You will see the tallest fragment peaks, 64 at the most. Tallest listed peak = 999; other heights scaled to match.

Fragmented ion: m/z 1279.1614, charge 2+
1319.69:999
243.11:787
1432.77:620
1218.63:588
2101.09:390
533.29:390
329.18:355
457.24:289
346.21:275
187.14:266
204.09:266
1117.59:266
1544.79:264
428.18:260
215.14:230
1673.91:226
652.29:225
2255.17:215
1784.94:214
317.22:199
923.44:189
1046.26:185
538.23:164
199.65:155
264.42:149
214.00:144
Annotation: y13 1319.69; internal-NQ 243.11; y14 1432.77; y12 1218.63; y20 2101.09; y5 533.29; b3 329.18; b4 457.24; a2 187.14; y11 1117.59; internal-QPDS 428.18; b2 215.14; y16 1673.91; b6-NH3 652.29; y17-NH3 1784.94; y3 317.22
Possible identities:
- TLNQPDSQLQLTTGN[-17.0265]GLFLSEGLK: 35%
- another sequence or form: 65%
Measured neutral mass: 2556.308 Da

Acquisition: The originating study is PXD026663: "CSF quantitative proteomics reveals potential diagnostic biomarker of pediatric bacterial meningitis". The material is from Homo sapiens. Sample conditions: material: cerebrospinal fluid. enzyme=trypsin. What were the spectra measured on? Q Exactive. Where isotope peaks gave a fragment's charge, it was converted to its singly charged m/z.